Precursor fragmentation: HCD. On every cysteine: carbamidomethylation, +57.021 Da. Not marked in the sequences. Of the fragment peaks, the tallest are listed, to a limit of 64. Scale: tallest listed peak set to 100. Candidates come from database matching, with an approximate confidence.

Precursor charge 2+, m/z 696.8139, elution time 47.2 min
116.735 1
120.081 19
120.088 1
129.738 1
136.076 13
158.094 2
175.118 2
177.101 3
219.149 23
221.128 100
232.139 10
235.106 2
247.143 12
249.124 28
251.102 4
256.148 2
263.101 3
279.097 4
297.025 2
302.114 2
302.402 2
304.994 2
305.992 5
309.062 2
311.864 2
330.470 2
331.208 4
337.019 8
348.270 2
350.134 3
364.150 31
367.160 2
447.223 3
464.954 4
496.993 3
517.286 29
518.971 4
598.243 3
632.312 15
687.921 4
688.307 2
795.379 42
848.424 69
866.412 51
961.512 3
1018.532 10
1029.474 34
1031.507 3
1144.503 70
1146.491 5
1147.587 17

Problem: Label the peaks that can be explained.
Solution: 221.128 -> a2+; 1144.503 -> y9+; 866.412 -> y7+; 795.379 -> y6+; 1029.474 -> y8+; 364.150 -> b3+; 517.286 -> y4+; 249.124 -> b2+; 120.081 -> imm. F; 632.312 -> y5+; 136.076 -> imm. Y; 232.139 -> y2+; 251.102 -> internal DY-CO; 331.208 -> y3+; 279.097 -> internal DY; 598.243 -> b5+; 350.134 -> internal DYA; 263.101 -> internal FD; 235.106 -> internal YA; 302.114 -> internal DW; 175.118 -> y1+; 158.094 -> y1-NH3+

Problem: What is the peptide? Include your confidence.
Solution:
1. TFDYAYDWVGR | 99%

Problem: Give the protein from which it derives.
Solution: Casein kinase I isoform gamma-1 (CSNK1G1, Q9HCP0), residues 321 to 331.

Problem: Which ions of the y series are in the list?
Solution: y1, y2, y3, y4, y5, y6, y7, y8 and y9.

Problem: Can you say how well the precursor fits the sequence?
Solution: The error is -1.0 ppm, given a calculated m/z of 696.8146.

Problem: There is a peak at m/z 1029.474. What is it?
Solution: m/z 1029.474 is y8+: the last 8 residues (YAYDWVGR), charge 1+.